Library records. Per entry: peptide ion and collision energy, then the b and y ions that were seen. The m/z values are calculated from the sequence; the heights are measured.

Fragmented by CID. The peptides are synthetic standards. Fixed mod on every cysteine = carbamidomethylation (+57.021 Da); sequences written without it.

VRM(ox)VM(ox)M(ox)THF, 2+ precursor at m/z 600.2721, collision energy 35
303.145: 166 y2
517.733: 999 b8++
551.228: 83 y4
649.316: 83 b5
897.399: 250 b7

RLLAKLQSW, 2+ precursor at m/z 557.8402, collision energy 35
205.097: 317 y1
227.660: 16 b4++
270.192: 79 b2
292.129: 587 y2
331.187: 63 y5++
348.250: 79 b6++
366.706: 32 y6++
383.277: 396 b3
412.279: 190 b7++
420.188: 143 y3
423.248: 32 y7++
454.314: 936 b4
455.795: 714 b8++
479.790: 16 y8++
533.272: 143 y4
582.409: 951 b5
661.367: 190 y5
695.493: 824 b6
732.404: 143 y6
823.551: 999 b7
845.488: 48 y7
910.583: 95 b8
958.572: 79 y8

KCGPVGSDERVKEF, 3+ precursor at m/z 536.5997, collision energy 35
166.086: 60 y1
289.133: 30 b2
295.129: 50 y2
339.700: 80 y5++
346.154: 10 b3
404.222: 999 y6++
423.224: 40 y3
461.735: 30 y7++
465.703: 20 b9++
522.292: 50 y4
542.276: 20 b5
543.753: 10 b10++
593.288: 130 b11++
599.297: 20 b6
631.822: 240 y11++
657.335: 280 b12++
660.333: 380 y12++
678.393: 10 y5
686.329: 20 b7
721.856: 190 b13++
740.348: 899 y13++
801.356: 350 b8
807.436: 20 y6
922.463: 10 y7
1066.516: 50 y9

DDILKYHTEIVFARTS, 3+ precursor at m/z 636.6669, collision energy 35
231.061: 71 b2
344.145: 250 b3
363.199: 71 y3
434.236: 250 y4
443.227: 143 b7++
457.229: 143 b4
493.751: 214 b8++
512.277: 71 y9++
558.272: 571 b9++
580.807: 71 y10++
581.304: 999 y5
585.324: 71 b5
614.814: 642 b10++
662.338: 143 y11++
664.348: 178 b11++
680.373: 785 y6
726.386: 178 y12++
737.882: 107 b12++
748.388: 71 b6
773.401: 357 b13++
782.928: 285 y13++
793.457: 500 y7
839.470: 428 y14++
851.452: 71 b14++
885.446: 250 b7
922.499: 143 y8
1023.547: 71 y9

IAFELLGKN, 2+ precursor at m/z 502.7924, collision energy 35
185.128: 130 b2
261.156: 40 y2
318.177: 320 y3
332.197: 40 b3
410.732: 170 y7++
431.261: 200 y4
436.766: 90 b8++
461.239: 130 b4
544.345: 160 y5
574.324: 210 b5
673.388: 120 y6
687.408: 420 b6
744.429: 130 b7
820.456: 450 y7
872.524: 999 b8
891.493: 60 y8

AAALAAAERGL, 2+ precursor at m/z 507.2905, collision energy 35
189.123: 140 y2
214.119: 160 b3
327.203: 260 b4
345.224: 230 y3
398.240: 549 b5
400.735: 50 y8++
413.233: 250 b9++
436.253: 170 y9++
441.743: 270 b10++
469.277: 549 b6
471.772: 50 y10++
474.267: 559 y4
540.314: 360 b7
545.304: 729 y5
616.341: 999 y6
669.357: 160 b8
687.378: 739 y7
800.462: 130 y8
825.458: 480 b9
871.500: 70 y9
882.479: 180 b10

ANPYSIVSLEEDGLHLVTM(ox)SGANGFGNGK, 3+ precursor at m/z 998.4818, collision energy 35
375.199: 53 y4
446.203: 35 b4
522.267: 35 y5
528.232: 18 y11++
533.235: 53 b5
578.756: 70 y12++
579.289: 123 y6
628.290: 70 y13++
646.320: 70 b6
684.832: 35 y14++
693.331: 175 y7
745.388: 140 b7
753.362: 70 y15++
764.369: 123 y8
809.904: 18 y16++
813.394: 123 b15++
821.390: 193 y9
832.420: 88 b8
838.415: 123 y17++
869.936: 140 b16++
895.928: 88 y18++
908.422: 140 y10
919.470: 193 b17++
945.504: 140 b9
960.449: 228 y19++
969.994: 88 b18++
1024.971: 281 y20++
1043.512: 35 b19++
1055.458: 88 y11
1074.547: 281 b10
1081.513: 263 y21++
1087.028: 88 b20++
1115.538: 210 b21++
1125.029: 701 y22++
1151.057: 263 b22++
1156.505: 351 y12
1174.563: 684 y23++
1203.589: 35 b11
1208.078: 228 b23++
1231.105: 298 y24++
1236.589: 53 b24++
1255.574: 70 y13
1274.621: 438 y25++
1310.123: 210 b25++
1318.616: 35 b12
1338.634: 88 b26++
1356.153: 123 y26++
1375.638: 53 b13
1395.656: 351 b27++
1404.679: 999 y27++
1424.166: 105 b28++
1837.933: 70 b17

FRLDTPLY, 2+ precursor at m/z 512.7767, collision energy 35
182.081: 330 y1
295.165: 20 y2
304.177: 20 b2
365.698: 200 b6++
392.218: 320 y3
417.261: 10 b3
422.240: 360 b7++
439.243: 20 y7++
493.266: 50 y4
532.288: 50 b4
633.336: 360 b5
721.377: 20 y6
730.388: 20 b6
843.472: 999 b7

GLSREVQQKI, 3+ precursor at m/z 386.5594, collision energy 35
171.113: 70 b2
258.661: 20 y4++
308.195: 60 y5++
321.682: 50 b6++
372.716: 10 y6++
450.767: 10 y7++
494.283: 999 y8++
513.788: 30 b9++
516.314: 70 y4

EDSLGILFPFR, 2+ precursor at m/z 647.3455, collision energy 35
245.077: 20 b2
332.109: 30 b3
419.240: 639 y3
445.193: 30 b4
481.795: 10 y8++
502.214: 30 b5
525.311: 20 y9++
566.309: 999 y4
615.298: 260 b6
679.393: 839 y5
728.383: 390 b7
792.477: 120 y6
849.498: 340 y7
875.451: 240 b8
962.582: 30 y8
1049.614: 30 y9